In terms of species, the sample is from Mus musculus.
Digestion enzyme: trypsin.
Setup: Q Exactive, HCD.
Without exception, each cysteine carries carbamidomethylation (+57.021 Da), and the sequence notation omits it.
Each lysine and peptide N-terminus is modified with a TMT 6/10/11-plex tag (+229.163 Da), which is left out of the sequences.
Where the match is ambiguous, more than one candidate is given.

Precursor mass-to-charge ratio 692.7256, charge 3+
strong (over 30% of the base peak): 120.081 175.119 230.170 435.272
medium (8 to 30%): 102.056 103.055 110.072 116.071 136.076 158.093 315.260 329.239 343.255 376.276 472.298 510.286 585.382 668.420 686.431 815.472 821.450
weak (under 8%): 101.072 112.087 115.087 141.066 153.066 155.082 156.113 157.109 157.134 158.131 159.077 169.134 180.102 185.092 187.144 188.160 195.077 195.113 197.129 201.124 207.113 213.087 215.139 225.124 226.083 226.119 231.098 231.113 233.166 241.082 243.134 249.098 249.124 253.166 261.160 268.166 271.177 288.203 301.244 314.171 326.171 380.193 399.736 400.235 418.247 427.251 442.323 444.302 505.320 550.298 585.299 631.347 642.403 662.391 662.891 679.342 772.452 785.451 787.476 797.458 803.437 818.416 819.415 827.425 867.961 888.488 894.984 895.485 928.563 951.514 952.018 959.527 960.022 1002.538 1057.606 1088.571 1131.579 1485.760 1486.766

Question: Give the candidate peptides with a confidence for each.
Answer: LELTELEAIREDFLR - 99%

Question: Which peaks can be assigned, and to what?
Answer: 175.119: y1, 288.203: y2, 435.272: y3, 550.298: y4, 679.342: y5, 510.286: y8²⁺, 631.347: y10²⁺, 343.255: b1, 472.298: b2, 585.382: b3, 686.431: b4, 815.472: b5, 928.563: b6, 1057.606: b7, 821.450: b12²⁺, 894.984: b13²⁺, 157.109: y1-H2O, 158.093: y1-NH3, 271.177: y2-NH3, 418.247: y3-NH3, 818.416: y6-NH3, 1002.538: y8-NH3, 1131.579: y9-NH3, 668.420: b4-H2O, 797.458: b5-H2O, 315.260: a1, 444.302: a2, 787.476: a5, 187.144: int(LT-CO), 197.129: int(LT-H2O), 213.087: int(TE-H2O), 215.139: int(LT), 225.124: int(EL-H2O), 231.098: int(TE), 233.166: int(FL-CO), 243.134: int(EL), 261.160: int(FL), 314.171: int(LEA), 102.056: imm E, 112.087: imm R-NH3, 120.081: imm F, 230.170: intact tag, 895.485: b13²⁺ iso1

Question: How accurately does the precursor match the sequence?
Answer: The theoretical value, m/z 692.7228, yields a relative error of +4.0 ppm.